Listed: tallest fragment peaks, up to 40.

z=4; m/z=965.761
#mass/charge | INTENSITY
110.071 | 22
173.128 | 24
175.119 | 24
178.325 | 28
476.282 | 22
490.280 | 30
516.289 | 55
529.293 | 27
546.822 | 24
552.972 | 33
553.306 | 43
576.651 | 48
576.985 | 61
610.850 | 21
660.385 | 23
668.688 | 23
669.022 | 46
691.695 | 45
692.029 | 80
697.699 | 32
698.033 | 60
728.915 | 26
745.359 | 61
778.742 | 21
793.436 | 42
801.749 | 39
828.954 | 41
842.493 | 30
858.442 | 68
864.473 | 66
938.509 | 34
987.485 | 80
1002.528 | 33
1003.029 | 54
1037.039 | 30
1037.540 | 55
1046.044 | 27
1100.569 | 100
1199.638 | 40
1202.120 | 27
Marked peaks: 175.119 (y1 +R), 516.289 (y4 +NNL), 745.359 (y6 +ND), 858.442 (y7 +L), 987.485 (y8 +E), 1100.569 (y9 +L), 1199.638 (y10 +V), 842.493 (b6), 490.280 (b7^2+ +H), 546.822 (b8^2+ +L), 610.850 (b10^2+ +AG), 660.385 (b11^2+ +V), 728.915 (b12^2+ +H), 793.436 (b13^2+ +E), 529.293 (b13^3+), 828.954 (b14^2+ +A), 552.972 (b14^3+), 864.473 (b15^2+ +A), 576.651 (b15^3+), 1002.528 (b17^2+ +FE), 668.688 (b17^3+), 1046.044 (b18^2+ +S), 697.699 (b18^3+), 1037.039 (b18-H2O^2+), 1037.540 (b18-NH3^2+), 1202.120 (b21-NH3^2+), 110.071 (H immonium), 553.306 (b14^3+ M+1), 576.985 (b15^3+ M+1), 669.022 (b17^3+ M+1), 698.033 (b18^3+ M+1), 1003.029 (b17^2+ M+1)
Best match: (tmt)-LSLANNHLAGVHEAAFESLESLQVLELNDNNLR
Est. probability: 99%
Elemental formula: C165[13C]4H272N47[15N]O55 | Calculated monoisotopic mass: 3859.0067 Da | Backbone bonds with an ion: 18 of 32 | Species: Mus musculus | Precursor neutral mass: 3859.015 Da | Residues whose order the peaks leave open: L1-N6, A9-G10, F16-E17, L19-Q23, N28-D29, N30-L32

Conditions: The sample is from Mus musculus. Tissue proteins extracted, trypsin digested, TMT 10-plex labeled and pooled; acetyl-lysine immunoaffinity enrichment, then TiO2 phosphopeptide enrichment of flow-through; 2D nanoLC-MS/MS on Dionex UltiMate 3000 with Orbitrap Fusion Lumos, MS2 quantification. Sample conditions: strain: C57BL/6J; material: quadriceps muscle; extract: TiO2 phosphopeptide enrichment (acetyl-lysine flow-through); sex: male; mixed groups: young, aged, aged + Corylin, pooled reference. Protease used: trypsin. Which instrument? Orbitrap Fusion Lumos.